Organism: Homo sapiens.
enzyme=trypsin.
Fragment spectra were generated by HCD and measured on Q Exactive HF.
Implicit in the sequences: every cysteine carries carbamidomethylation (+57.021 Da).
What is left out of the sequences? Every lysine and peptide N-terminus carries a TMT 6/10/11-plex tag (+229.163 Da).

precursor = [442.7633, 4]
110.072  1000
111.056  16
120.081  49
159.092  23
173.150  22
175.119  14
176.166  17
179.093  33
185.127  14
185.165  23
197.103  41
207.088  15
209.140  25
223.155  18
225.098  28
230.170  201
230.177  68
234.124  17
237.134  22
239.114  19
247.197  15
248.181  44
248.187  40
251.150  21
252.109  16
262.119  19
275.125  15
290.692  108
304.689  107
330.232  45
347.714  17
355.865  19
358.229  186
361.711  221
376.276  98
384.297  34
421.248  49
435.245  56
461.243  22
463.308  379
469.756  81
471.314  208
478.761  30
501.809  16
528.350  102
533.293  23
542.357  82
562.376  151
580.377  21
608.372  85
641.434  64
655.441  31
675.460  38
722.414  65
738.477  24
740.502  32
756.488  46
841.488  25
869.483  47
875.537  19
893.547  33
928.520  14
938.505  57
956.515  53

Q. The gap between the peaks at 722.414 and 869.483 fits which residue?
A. Measured gap 147.069 versus residue mass 147.068: a match to phenylalanine (F).

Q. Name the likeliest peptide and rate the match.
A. QIHNFSHLVSK
Probability: 99%

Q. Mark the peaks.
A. 110.072 (immonium H), 120.081 (immonium F), 197.103 (internal SH-CO), 207.088 (internal SH-H2O), 223.155 (y2-H2O^2), 225.098 (internal SH), 230.170 (whole tag), 234.124 (internal NF-CO), 251.150 (internal IH), 252.109 (internal HN), 262.119 (internal NF), 304.689 (b3^2), 330.232 (a1), 358.229 (b1), 361.711 (b4^2), 376.276 (y1), 435.245 (b5^2), 463.308 (y2), 469.756 (b6-H2O^2), 471.314 (b2), 478.761 (b6^2), 562.376 (y3), 580.377 (a3), 608.372 (b3), 675.460 (y4), 722.414 (b4), 841.488 (a5), 869.483 (b5), 928.520 (a6), 938.505 (b6-H2O), 956.515 (b6)